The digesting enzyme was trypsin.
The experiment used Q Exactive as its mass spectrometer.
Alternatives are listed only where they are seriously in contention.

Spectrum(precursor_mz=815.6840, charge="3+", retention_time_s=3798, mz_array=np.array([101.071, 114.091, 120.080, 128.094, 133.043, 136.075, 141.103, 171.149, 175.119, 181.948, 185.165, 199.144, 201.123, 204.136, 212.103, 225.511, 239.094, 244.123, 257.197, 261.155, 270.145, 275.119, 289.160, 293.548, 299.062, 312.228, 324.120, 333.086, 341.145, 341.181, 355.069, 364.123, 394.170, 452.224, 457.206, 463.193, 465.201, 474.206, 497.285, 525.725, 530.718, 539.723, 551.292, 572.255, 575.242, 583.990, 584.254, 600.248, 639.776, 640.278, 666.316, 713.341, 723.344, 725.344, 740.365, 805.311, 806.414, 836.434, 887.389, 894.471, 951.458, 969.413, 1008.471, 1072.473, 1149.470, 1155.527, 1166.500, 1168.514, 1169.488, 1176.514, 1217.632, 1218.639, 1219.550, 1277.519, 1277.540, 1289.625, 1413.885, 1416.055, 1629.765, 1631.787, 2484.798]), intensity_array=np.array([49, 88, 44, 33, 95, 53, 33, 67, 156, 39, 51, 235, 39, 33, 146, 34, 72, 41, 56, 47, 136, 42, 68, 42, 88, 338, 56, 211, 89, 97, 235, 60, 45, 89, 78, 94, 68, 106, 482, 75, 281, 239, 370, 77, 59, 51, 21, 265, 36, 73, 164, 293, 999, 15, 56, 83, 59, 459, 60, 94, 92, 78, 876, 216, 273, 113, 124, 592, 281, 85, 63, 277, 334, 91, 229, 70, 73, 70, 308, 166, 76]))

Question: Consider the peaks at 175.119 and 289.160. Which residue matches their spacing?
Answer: The gap equals 114.041 and corresponds to asparagine (N), which has a residue mass of 114.043.

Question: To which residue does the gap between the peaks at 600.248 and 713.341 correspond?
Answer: A residue mass of 113.084, that of leucine or isoleucine (L/I), matches the observed gap of 113.093.

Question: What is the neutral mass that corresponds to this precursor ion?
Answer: 2444.030 Da, i.e. (m/z − 1.00728) × 3.

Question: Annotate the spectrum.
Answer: 101.071 (Q immonium), 133.043 (C(cam) immonium), 136.075 (Y immonium), 175.119 (y1), 289.160 (y2), 333.086 (internal C[Carbamidomethyl]GD), 364.123 (b3), 452.224 (y3), 463.193 (b4), 465.201 (b8-H2O^2), 474.206 (b8^2), 530.718 (b9-H2O^2), 539.723 (b9^2), 551.292 (y4), 572.255 (a5), 575.242 (b10^2), 600.248 (b5), 639.776 (y11-H2O^2), 640.278 (y11-NH3^2), 666.316 (y5), 713.341 (b6), 723.344 (y6), 805.311 (b14^2), 836.434 (y7), 951.458 (y8), 1008.471 (y9), 1149.470 (b10), 1168.514 (y10), 1277.540 (b11)

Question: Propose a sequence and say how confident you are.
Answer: [Gln->pyro-Glu]-QDHVHIM[Oxidation]SMAQC[Carbamidomethyl]GDLGDVYNR (confidence 90%) / [Gln->pyro-Glu]-QDHVHIMSM[Oxidation]AQC[Carbamidomethyl]GDLGDVYNR (confidence 5%)
The fragments leave the site open.
Further peaks fit a co-eluting peptide: VVLVFGQM[Oxidation]NEPPGAR (2+), giving 199.144 (b2), 312.228 (b3), 497.285 (y5), 740.365 (y7), 1219.550 (y11)